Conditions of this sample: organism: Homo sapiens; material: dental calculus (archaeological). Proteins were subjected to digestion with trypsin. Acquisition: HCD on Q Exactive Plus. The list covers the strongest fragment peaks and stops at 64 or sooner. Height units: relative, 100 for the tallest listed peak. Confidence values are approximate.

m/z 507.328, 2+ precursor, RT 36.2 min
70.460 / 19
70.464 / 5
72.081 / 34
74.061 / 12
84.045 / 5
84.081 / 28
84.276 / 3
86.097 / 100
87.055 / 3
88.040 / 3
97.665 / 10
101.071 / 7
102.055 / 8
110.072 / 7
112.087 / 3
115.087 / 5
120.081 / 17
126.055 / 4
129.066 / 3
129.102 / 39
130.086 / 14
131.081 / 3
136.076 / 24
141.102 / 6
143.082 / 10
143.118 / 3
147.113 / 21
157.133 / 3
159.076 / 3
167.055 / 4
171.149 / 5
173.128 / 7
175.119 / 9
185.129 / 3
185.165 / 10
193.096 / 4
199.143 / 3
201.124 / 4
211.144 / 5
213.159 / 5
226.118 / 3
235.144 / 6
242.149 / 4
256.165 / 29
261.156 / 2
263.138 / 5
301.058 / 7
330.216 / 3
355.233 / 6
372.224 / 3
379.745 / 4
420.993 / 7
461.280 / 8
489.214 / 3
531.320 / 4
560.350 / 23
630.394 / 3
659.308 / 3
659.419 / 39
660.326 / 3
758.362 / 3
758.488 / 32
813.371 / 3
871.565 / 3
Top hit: AAIVVVTRGK
Confidence in the match: 99%
Not ruled out: none
Molecular formula: C45H84N14O12 | Bonds covered: 6 of 9 | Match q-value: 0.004 | Observed mass: 1012.641 Da | Cleavage: one end was not made by the enzyme
Labelled peaks:
immonium L/I: 86.097
y1-H2O: 129.102
y6: 659.419
immonium V: 72.081
y7: 758.488
b3: 256.165
immonium K-NH3: 84.081
y5: 560.350
y1: 147.113
y1-NH3: 130.086
immonium T: 74.061
IV-CO internal: 185.165
b2: 143.082
y4: 461.280
VT-CO internal: 173.128
b4: 355.233
a2: 115.087
IV internal: 213.159
VV-CO internal: 171.149
y7++: 379.745
VT internal: 201.124
y6++: 330.216
immonium R-NH3: 112.087
AI-CO internal: 157.133
VV internal: 199.143
AI internal: 185.129
y8: 871.565